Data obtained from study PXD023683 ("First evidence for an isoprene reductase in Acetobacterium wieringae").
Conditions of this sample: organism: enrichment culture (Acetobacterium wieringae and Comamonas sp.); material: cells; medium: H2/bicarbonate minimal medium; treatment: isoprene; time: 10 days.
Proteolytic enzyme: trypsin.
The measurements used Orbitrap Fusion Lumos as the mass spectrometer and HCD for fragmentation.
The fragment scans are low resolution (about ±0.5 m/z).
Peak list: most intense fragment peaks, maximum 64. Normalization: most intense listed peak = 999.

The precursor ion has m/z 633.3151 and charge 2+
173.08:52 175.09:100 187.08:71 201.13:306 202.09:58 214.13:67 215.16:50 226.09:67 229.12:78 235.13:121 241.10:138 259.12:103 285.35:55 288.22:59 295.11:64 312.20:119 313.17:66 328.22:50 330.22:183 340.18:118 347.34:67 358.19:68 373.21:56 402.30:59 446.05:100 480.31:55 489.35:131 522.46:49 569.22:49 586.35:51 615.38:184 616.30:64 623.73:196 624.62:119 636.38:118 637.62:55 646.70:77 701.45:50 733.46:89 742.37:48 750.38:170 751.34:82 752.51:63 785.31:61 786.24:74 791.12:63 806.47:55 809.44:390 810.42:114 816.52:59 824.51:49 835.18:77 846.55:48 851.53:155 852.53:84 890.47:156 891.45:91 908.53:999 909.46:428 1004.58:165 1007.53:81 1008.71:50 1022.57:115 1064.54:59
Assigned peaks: y1+ +R 175.09; y2+ +L 288.22; y3+ +N 402.30; y4+ +S 489.35; y5+ +F 636.38; y6+ +N 750.38; y7+ +T 851.53; y8+ +G 908.53; y9+ +V 1007.53; y10+ +G 1064.54; b3+ +GGS 202.09; b4+ +G 259.12; b5+ +V 358.19; y6-NH3+ 733.46; y8-H2O+ 890.47; b4-H2O+ 241.10; b5-H2O+ 340.18; b10-H2O+ 846.55; a5+ 330.22; y6+ M+1 751.34; y7+ M+1 852.53; y8+ M+1 909.46; y9+ M+1 1008.71
Interpretation: GGSGVGTNFSNLR [0.99]
Formula: C52H84N18O19 | Explained intensity: 48% | Bond coverage: 10 of 12 | Precursor neutral mass: 1264.616 Da | Order not shown by the fragments: G1-S3